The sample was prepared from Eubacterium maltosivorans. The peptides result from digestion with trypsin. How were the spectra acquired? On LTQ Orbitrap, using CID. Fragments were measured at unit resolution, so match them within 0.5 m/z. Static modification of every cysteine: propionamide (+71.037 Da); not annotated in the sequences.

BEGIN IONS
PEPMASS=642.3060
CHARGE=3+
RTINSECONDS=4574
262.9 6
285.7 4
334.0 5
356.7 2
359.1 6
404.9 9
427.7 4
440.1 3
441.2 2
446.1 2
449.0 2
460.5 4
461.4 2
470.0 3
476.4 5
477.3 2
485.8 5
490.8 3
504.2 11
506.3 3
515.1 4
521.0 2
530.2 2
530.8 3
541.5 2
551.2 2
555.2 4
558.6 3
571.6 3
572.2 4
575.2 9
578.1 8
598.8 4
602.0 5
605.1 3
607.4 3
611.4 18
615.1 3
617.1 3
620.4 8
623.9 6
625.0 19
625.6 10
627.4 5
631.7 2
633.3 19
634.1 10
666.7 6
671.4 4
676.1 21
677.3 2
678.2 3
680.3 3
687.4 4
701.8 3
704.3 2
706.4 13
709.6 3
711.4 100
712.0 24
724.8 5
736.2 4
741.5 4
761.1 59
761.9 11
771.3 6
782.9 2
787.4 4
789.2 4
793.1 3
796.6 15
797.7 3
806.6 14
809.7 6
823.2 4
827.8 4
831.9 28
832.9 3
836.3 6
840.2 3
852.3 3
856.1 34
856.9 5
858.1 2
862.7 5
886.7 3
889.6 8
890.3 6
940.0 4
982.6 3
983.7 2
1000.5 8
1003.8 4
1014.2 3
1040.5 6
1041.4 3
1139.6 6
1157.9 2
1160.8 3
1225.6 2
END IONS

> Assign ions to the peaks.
{"611.4": "y11++", "711.4": "y13++", "796.6": "y15++", "831.9": "y16++", "262.9": "b2+", "334.0": "b3+", "404.9": "b4+", "504.2": "b5+", "575.2": "b6+", "633.3": "y5-H2O+", "676.1": "y12++ or a7+", "761.1": "b8+ or y14++", "634.1": "y5-H2O+ isotope"}

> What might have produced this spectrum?
FDAAVAEGDQAKAEEAFR, secure, 99%

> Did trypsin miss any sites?
Total missed: 1 (after K12).

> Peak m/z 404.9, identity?
At m/z 404.9: b4+, corresponding to the first 4 residues (FDAA), charge 1+.

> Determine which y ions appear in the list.
y11, y13, y15 and y16.

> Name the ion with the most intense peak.
The peak at m/z 711.4 is assigned to y13++, which represents the last 13 residues (AEGDQAKAEEAFR), charge 2+.